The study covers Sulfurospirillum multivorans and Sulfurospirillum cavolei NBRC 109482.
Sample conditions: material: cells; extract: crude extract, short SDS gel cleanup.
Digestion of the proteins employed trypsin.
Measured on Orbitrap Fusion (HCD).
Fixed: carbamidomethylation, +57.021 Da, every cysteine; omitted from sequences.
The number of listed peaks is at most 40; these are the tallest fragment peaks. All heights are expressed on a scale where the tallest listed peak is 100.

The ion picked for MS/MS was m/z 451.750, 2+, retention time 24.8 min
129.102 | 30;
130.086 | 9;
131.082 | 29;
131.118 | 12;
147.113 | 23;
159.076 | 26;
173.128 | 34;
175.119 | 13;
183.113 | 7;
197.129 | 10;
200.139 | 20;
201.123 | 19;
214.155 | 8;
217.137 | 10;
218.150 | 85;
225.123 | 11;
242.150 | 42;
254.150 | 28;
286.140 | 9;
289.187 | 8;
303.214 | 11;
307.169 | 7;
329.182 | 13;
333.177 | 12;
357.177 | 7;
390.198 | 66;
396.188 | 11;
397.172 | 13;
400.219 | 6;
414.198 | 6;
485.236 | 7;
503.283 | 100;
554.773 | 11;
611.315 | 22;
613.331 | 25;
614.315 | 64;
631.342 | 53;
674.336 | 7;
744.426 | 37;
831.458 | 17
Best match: ASLQIGDAK (0.99)
Mods: none; Chemical formula: C38H67N11O14; Share of listed intensity explained: 80%; Protein: RND efflux system, periplasmic fusion protein CmeA (SMUL_0829, A0AA86AM20); Location: 246-254; Precursor neutral mass: 901.485 Da; Residues whose order the peaks leave open: none
Fragment annotation: 129.10 [y1-H2O], 130.09 [y1-NH3], 131.08 [a2], 147.11 [y1], 159.08 [b2], 200.14 [y2-H2O], 201.12 [y2-NH3], 214.16 [internal-LQ-CO], 218.15 [y2], 242.15 [internal-LQ], 254.15 [b3-H2O], 286.14 [internal-IGD], 307.17 [y6-H2O^2+], 329.18 [internal-SLQ], 333.18 [y3], 357.18 [internal-IGDA], 390.20 [y4], 400.22 [b4], 414.20 [internal-QIGD], 503.28 [y5], 613.33 [y6-H2O], 614.32 [y6-NH3], 631.34 [y6], 744.43 [y7], 831.46 [y8]